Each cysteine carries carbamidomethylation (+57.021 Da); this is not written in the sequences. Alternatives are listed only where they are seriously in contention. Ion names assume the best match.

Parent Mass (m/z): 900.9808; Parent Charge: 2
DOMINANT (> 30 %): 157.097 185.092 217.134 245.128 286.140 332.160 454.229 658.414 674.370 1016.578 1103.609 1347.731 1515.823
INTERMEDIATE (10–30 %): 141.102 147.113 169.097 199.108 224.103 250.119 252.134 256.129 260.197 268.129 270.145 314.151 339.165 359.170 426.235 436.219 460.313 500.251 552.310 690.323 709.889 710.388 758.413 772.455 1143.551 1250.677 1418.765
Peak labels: 147.113 (y1), 260.197 (y2), 460.313 (y4), 658.414 (y6), 772.455 (y7), 1016.578 (y9), 1103.609 (y10), 552.310 (y10²⁺), 1250.677 (y11), 1347.731 (y12), 674.370 (y12²⁺), 1418.765 (y13), 709.889 (y13²⁺), 1515.823 (y14), 758.413 (y14²⁺), 185.092 (b2), 286.140 (b3), 454.229 (b5), 1143.551 (b11), 268.129 (b3-H2O), 436.219 (b5-H2O), 157.097 (a2), 426.235 (a5), 141.102 (int. PA-CO), 169.097 (int. PA), 199.108 (int. PT), 217.134 (int. PF-CO), 245.128 (int. PF), 252.134 (int. TPA-H2O), 270.145 (int. TPA), 314.151 (int. PFS-H2O), 332.160 (int. PFS), 359.170 (int. PFN), 500.251 (int. PAPFS), 690.323 (int. PFSPFN), 710.388 (y13²⁺ isotope)
Interpretation: SPTPAPFSPFNPTSLIK
Probability correct: 99%
Alternative assignments: none close
PTMs: none | Formula: C85H129N19O24 | Precursor mass error: +0.7 ppm | Intensity explained: 95% | Backbone bonds with an ion: 12 of 16

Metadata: Conditions of this sample: run type: standard. Spectra were acquired by HCD fragmentation. Sample: chemically synthesised peptides.